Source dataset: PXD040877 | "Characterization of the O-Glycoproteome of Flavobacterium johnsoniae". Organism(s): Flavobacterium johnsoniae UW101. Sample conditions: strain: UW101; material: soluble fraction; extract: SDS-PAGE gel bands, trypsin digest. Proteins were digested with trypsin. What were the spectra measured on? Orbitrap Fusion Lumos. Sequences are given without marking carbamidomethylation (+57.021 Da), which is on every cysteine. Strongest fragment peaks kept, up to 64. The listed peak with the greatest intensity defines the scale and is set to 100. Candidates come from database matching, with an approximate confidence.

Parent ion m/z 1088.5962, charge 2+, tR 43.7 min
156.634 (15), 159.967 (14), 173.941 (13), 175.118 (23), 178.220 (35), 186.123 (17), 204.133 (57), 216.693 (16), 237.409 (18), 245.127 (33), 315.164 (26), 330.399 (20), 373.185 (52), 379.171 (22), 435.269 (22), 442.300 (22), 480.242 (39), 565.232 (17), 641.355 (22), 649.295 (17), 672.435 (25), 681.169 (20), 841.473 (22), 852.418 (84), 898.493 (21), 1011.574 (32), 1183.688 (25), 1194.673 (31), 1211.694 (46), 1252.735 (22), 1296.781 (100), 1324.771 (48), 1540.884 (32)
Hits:
* EREILTVGIVTIPFQFEGK (0.90)
Modifications: none | Theoretical neutral mass: 2175.1940 Da | Mass error: -7.4 ppm | Intensity explained: 64% | Bonds covered: 8 of 18 | Species: Flavobacterium johnsoniae | Order not shown by the fragments: E1-L5, T6-V7, V10-T11, P13-Q15, F16-E17, G18-K19
Peak annotations: 186.123 [y_2-H2O] | 204.133 [y_2] | 245.127 [int. PF] | 315.164 [y_3-H2O] | 373.185 [int. PFQ] | 480.242 [y_4] | 641.355 [b_5] | 649.295 [int. PFQFE] | 841.473 [b_7] | 852.418 [y_7] | 898.493 [b_8] | 1011.574 [b_9] | 1194.673 [b_11-NH3] | 1211.694 [b_11] | 1296.781 [a_12] | 1324.771 [b_12]